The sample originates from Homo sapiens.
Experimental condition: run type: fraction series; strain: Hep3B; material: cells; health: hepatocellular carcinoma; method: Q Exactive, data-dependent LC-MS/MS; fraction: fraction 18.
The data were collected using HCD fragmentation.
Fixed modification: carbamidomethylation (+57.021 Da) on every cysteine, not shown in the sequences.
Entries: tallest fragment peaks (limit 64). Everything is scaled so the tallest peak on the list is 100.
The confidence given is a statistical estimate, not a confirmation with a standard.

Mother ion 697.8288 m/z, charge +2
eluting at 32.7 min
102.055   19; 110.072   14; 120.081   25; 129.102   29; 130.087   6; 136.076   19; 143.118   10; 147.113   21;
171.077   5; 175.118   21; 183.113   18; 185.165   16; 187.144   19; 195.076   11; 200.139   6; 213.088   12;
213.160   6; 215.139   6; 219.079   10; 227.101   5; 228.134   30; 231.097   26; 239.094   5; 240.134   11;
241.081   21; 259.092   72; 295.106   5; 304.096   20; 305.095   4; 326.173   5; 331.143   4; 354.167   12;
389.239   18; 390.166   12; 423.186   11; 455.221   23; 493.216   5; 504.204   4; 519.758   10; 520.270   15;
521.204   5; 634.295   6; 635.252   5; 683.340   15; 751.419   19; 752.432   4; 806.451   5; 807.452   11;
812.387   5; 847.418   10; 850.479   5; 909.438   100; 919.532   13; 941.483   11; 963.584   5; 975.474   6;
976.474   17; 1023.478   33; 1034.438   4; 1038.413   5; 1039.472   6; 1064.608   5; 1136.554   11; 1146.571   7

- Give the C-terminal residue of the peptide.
  Lysine, K.

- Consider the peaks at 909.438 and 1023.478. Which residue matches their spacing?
  They sit 114.040 apart, and that matches asparagine (N) (residue mass 114.043).

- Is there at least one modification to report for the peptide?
  None to report.

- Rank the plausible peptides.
  * EEINPEYMLEK: 99%

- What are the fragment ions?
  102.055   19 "a1"; 110.072   14 "?"; 120.081   25 "?"; 129.102   29 "y1-H2O"; 130.087   6 "y1-NH3"; 136.076   19 "immonium Y"; 143.118   10 "?"; 147.113   21 "y1";
171.077   5 "?"; 175.118   21 "?"; 183.113   18 "?"; 185.165   16 "?"; 187.144   19 "?"; 195.076   11 "?"; 200.139   6 "int IN-CO"; 213.088   12 "?";
213.160   6 "?"; 215.139   6 "?"; 219.079   10 "?"; 227.101   5 "int PE"; 228.134   30 "int IN"; 231.097   26 "a2"; 239.094   5 "?"; 240.134   11 "?";
241.081   21 "b2-H2O"; 259.092   72 "b2"; 295.106   5 "?"; 304.096   20 "?"; 305.095   4 "?"; 326.173   5 "?"; 331.143   4 "?"; 354.167   12 "b3-H2O";
389.239   18 "y3"; 390.166   12 "int PEY"; 423.186   11 "?"; 455.221   23 "y7²⁺"; 493.216   5 "?"; 504.204   4 "?"; 519.758   10 "?"; 520.270   15 "?";
521.204   5 "int PEYM"; 634.295   6 "?"; 635.252   5 "?"; 683.340   15 "y5"; 751.419   19 "?"; 752.432   4 "?"; 806.451   5 "?"; 807.452   11 "?";
812.387   5 "y6"; 847.418   10 "?"; 850.479   5 "?"; 909.438   100 "y7"; 919.532   13 "?"; 941.483   11 "?"; 963.584   5 "?"; 975.474   6 "?";
976.474   17 "?"; 1023.478   33 "y8"; 1034.438   4 "?"; 1038.413   5 "?"; 1039.472   6 "?"; 1064.608   5 "?"; 1136.554   11 "y9"; 1146.571   7 "?"

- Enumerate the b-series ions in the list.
  b2.

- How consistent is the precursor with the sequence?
  The computed m/z is 697.8290; the error is therefore -0.3 ppm.

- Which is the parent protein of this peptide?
  Exosome RNA helicase MTR4 (MTREX, P42285), residues 577 to 587.